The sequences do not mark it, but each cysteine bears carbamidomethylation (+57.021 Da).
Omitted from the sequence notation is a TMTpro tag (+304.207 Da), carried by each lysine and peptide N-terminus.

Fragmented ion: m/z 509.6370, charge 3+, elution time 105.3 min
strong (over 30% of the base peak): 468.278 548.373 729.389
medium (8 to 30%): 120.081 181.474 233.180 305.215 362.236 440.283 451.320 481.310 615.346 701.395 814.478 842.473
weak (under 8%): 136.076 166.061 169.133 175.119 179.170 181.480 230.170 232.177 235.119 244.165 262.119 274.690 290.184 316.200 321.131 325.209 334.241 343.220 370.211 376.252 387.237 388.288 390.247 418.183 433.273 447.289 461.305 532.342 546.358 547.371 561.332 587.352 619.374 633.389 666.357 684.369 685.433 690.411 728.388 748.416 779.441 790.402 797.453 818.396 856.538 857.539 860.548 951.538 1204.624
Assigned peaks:
451.32 y1+
548.37 y2+
274.69 y2++
685.43 y3+
343.22 y3++
468.28 b1+
615.35 b2+
729.39 b3+
842.47 b4+
440.28 a1+
587.35 a2+
701.40 a3+
814.48 a4+
235.12 int(HP)
262.12 int(FN)
120.08 immonium F
136.08 immonium Y
305.22 whole tag
Top hit: YFNIHPK
Match confidence: firm, 99%
PTMs: only the fixed ones | Elemental formula: C61[13C]14H113N13[15N]4O16 | Calculated monoisotopic mass: 1525.8902 Da | Cleavages seen: 6 of 6 | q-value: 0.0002 | Observed mass: 1525.889 Da | Residues the ladder does not order: none

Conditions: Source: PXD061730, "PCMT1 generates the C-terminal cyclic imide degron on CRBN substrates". The study's record names Homo sapiens and Mus musculus. The sample: run type: fraction series; material: hippocampus; tmt channels: wild type and Crbn knockout mice (4 each); fraction: 10. Enzymatic digestion was performed using trypsin. Instrument: Orbitrap Eclipse; fragmentation: HCD.